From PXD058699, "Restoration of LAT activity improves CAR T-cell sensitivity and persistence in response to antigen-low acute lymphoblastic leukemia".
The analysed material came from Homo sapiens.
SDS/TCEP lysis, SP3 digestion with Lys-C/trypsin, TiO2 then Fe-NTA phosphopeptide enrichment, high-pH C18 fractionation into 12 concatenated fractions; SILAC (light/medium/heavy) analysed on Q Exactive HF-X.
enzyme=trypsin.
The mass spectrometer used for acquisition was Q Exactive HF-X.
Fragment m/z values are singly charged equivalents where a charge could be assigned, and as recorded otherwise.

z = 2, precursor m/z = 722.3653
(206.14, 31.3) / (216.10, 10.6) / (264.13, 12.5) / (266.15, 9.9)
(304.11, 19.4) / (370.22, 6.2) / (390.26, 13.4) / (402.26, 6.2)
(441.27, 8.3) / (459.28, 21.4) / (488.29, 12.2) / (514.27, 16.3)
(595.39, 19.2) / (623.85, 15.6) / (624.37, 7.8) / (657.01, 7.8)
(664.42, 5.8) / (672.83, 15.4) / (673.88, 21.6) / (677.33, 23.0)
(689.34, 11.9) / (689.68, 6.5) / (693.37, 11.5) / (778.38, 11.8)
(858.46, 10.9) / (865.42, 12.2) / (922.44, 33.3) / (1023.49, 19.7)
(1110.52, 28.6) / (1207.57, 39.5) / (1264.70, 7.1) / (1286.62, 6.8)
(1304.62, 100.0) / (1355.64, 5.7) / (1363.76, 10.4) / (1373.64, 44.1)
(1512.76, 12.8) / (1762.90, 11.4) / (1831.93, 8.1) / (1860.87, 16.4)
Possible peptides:
#1 LER[Label:13C(6)]T[Phospho]PNGPNIDK[Label:2H(4)] (0.60)
#2 something unlisted (0.40)
Explained peaks:
  858.46 y8
  488.29 b4-H3PO4